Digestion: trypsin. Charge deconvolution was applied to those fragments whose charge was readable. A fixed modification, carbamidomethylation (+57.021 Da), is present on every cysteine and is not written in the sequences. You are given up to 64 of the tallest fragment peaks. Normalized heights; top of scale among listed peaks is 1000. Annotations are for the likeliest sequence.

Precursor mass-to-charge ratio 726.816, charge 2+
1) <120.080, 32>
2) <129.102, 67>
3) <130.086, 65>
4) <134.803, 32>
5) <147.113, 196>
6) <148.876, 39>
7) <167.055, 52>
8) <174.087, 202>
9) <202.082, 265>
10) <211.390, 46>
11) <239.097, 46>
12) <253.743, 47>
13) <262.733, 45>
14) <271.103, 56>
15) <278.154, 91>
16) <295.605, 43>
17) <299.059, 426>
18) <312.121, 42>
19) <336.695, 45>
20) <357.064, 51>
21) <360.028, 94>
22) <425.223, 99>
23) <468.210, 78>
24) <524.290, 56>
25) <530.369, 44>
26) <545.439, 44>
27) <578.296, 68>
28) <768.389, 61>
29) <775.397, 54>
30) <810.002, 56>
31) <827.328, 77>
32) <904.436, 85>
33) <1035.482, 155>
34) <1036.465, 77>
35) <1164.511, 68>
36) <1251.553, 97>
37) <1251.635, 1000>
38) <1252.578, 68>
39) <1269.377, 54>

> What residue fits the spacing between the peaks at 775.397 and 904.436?
The step is 129.039; glutamate (E) has residue mass 129.043 and matches it.

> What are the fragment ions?
120.080,imm. F
129.102,y1-H2O
130.086,y1-NH3
147.113,y1
174.087,a2
202.082,b2
271.103,b3-H2O
278.154,y2
425.223,y3
524.290,y4
775.397,y6
904.436,y7
1035.482,y8
1164.511,y9
1251.553,y10

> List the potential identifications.
NSSEMENHVFMK (99%)

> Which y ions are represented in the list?
y1, y2, y3, y4, y6, y7, y8, y9 and y10.

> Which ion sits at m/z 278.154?
m/z 278.154 is identified as y2, representing the last 2 residues (MK), charge 1+.

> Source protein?
Mediator of RNA polymerase II transcription subunit 15 (LOC113501192, A0A7E5WBH3, Trichoplusia ni), residues 43 to 54.

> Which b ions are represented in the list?
b2.